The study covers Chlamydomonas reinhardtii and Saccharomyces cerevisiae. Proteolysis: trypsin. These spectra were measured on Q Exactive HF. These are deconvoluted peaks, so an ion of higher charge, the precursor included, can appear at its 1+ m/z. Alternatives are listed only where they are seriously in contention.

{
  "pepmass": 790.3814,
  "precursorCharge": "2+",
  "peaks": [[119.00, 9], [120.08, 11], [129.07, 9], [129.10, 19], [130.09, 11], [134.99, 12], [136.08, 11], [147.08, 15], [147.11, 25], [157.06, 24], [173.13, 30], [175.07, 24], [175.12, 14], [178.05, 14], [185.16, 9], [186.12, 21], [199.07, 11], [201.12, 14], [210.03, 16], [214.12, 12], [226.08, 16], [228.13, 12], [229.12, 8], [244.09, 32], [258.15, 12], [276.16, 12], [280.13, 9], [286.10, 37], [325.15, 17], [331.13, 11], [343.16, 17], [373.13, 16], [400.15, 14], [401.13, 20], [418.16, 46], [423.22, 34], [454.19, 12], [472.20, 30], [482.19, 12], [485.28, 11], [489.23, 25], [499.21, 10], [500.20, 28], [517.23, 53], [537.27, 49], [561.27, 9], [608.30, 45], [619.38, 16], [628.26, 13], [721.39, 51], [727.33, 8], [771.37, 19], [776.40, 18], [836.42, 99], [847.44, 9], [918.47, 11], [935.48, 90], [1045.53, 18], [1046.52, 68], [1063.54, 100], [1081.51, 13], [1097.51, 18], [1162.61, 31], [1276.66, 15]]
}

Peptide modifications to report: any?
None to report.

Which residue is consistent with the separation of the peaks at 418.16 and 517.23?
The step is 99.07; valine (V) has residue mass 99.07 and matches it.

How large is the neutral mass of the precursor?
The m/z less the proton mass (1.00728), all multiplied by 2, is 1578.748 Da.

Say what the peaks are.
147.11 (y1 +K), 276.16 (y2 +E), 423.22 (y3 +F), 537.27 (y4 +N), 608.30 (y5 +A), 721.39 (y6 +L), 836.42 (y7 +D), 935.48 (y8 +V), 1063.54 (y9 +Q), 1162.61 (y10 +V), 1276.66 (y11 +N), 175.07 (b2 +SS), 418.16 (b4 +EN), 517.23 (b5 +V), 129.10 (y1-H2O), 130.09 (y1-NH3), 258.15 (y2-H2O), 1045.53 (y9-H2O), 1046.52 (y9-NH3), 157.06 (b2-H2O), 286.10 (b3-H2O), 400.15 (b4-H2O), 401.13 (b4-NH3), 499.21 (b5-H2O), 500.20 (b5-NH3), 628.26 (b6-NH3), 727.33 (b7-NH3), 147.08 (a2), 489.23 (a5), 186.12 (int. NV-CO), 201.12 (int. DL-CO), 214.12 (int. NV), 226.08 (int. EN-H2O), 228.13 (int. VQ), 229.12 (int. DL), 244.09 (int. EN), 325.15 (int. ENV-H2O), 331.13 (int. SEN), 343.16 (int. ENV), 120.08 (F immonium)

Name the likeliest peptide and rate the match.
1) SSENVQVDLANFEK [high, 99%]

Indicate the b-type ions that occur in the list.
b2, b4 and b5.

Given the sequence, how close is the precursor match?
Calculation gives m/z 790.3836, hence an error of -2.7 ppm.

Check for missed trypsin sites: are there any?
No site was missed.

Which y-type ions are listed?
y1, y2, y3, y4, y5, y6, y7, y8, y9, y10 and y11.